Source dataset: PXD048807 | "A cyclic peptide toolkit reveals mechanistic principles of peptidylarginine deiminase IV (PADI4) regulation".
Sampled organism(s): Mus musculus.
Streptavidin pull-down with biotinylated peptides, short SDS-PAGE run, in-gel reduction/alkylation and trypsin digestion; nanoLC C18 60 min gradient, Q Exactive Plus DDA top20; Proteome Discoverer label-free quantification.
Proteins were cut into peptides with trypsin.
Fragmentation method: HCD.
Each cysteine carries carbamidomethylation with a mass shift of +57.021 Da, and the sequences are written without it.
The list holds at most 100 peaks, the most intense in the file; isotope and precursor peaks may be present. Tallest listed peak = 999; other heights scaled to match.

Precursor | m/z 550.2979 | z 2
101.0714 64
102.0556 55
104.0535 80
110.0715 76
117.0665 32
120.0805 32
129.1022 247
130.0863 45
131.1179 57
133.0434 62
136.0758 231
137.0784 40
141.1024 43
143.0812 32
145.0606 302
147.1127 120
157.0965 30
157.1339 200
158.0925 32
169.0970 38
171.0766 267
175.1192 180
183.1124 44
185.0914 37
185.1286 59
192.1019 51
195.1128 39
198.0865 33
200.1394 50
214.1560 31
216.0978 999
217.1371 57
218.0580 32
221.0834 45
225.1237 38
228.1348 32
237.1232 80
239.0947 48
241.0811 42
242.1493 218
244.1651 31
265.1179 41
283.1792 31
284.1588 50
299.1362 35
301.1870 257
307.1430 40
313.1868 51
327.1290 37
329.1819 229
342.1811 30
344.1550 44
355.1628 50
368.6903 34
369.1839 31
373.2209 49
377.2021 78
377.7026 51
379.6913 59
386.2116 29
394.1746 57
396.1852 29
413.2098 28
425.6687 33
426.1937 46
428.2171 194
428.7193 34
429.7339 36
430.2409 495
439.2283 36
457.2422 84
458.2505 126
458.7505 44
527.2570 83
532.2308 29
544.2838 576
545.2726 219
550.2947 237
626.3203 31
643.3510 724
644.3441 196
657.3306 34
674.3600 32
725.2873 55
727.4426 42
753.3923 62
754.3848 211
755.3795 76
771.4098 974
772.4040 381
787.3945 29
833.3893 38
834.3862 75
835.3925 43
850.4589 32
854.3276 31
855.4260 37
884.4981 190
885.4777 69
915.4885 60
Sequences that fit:
1) SGAIQVNGPTR: firm, 99%
Modifications: none
Error: +2.8 ppm
Bonds covered: 8 of 10
Taxon: Mus musculus
Ions assigned: imm Q = 101.07, a2 = 117.07, b2 = 145.06, internal-AI-CO = 157.13, y1-NH3 = 158.09, y1 = 175.12, internal-AI = 185.13, b3-H2O = 198.09, internal-QV-CO = 200.14, internal-IQ-CO = 214.16, b3 = 216.10, internal-QV = 228.13, internal-IQ = 242.15, a4 = 301.19, internal-AIQ = 313.19, b4 = 329.18, y3 = 373.22, y7-H2O^2+ = 377.20, y7-H2O^2+ M+1 = 377.70, y7^2+ = 386.21, y4-NH3 = 413.21, y4 = 430.24, b5-H2O = 439.23, b5 = 457.24, y5-NH3 = 527.26, y5 = 544.28, p^2+ = 550.29, y6-NH3 = 626.32, y6 = 643.35, y7-NH3 = 754.38, y7 = 771.41, y8 = 884.50